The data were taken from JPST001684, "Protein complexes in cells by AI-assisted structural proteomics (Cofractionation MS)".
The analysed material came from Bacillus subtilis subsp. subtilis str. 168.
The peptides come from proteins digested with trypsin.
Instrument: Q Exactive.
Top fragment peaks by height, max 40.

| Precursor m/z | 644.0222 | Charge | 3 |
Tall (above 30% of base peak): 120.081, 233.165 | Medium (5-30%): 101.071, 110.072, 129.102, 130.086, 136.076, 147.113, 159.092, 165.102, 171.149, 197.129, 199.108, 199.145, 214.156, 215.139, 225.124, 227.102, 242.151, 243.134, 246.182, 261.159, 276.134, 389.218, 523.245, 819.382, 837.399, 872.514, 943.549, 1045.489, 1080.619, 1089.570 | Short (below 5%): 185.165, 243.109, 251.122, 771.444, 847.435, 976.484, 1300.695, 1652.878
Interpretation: LFQLQGYHATGLNQIVK
Estimated confidence: 0.99
Mods: none
Calculated monoisotopic mass: 1929.0472 Da
Precursor error: -1.3 ppm
Share of listed intensity explained: 70%
Bond coverage: 8 of 16
Source protein: Uncharacterized HTH-type transcriptional regulator YxaF (yxaF, P42105)
Position in protein: 18-34
Taxon: Bacillus subtilis
Ions assigned:
mz,ion
101.071,imm Q
110.072,imm H
120.081,imm F
129.102,y1-H2O
130.086,y1-NH3
136.076,imm Y
147.113,y1
214.156,int QL-CO
233.165,a2
242.151,int QL
243.109,int NQ
246.182,y2
261.159,b2
276.134,int FQ
389.218,b3
872.514,y8
943.549,y9
1080.619,y10
1300.695,y12
1652.878,y15-NH3